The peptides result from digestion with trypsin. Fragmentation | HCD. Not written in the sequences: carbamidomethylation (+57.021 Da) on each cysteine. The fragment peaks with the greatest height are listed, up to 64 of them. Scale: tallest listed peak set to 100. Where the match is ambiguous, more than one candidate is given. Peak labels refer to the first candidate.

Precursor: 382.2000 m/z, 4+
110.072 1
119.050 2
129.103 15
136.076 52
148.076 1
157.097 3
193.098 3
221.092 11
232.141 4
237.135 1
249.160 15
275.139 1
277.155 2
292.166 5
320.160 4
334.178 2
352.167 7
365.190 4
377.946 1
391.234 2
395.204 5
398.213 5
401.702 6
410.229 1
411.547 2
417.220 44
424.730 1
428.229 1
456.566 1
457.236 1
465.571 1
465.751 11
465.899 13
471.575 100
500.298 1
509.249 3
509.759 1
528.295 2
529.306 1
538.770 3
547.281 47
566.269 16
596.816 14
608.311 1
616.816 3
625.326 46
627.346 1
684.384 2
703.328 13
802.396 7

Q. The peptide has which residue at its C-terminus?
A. Residue: arginine (R).

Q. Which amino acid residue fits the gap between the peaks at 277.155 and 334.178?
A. Observed 57.023, residue mass 57.021, matched to glycine (G).

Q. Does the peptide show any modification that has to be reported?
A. Nope.

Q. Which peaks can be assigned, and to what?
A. 110.072 [imm. H], 129.103 [int(GV-CO)], 136.076 [imm. Y], 157.097 [int(GV)], 193.098 [int(YG-CO)], 221.092 [int(YG)], 232.141 [y2], 237.135 [int(VH)], 249.160 [a2], 277.155 [b2], 292.166 [int(YK)], 320.160 [int(YGV)], 334.178 [b3], 352.167 [y6^2+], 365.190 [y9^3+], 377.946 [prec-NH3^4+], 391.234 [int(VYK)], 395.204 [y3], 398.213 [y10^3+], 401.702 [y7^2+], 417.220 [y11^3+], 457.236 [y8-NH3^2+], 465.751 [y8^2+], 471.575 [y12^3+], 509.249 [y4], 528.295 [int(YKVH)], 538.770 [y9-NH3^2+], 547.281 [y9^2+], 566.269 [y5], 596.816 [y10^2+], 616.816 [y11-NH3^2+], 625.326 [y11^2+], 703.328 [y6], 802.396 [y7]

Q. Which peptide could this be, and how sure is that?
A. LYGVYKVHGNYGR (prob. 0.90)

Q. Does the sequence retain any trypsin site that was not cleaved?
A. Cleavage was missed after K6, for a total of 1.

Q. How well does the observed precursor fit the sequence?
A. The calculated value is m/z 382.2032, and the resulting error is -8.4 ppm.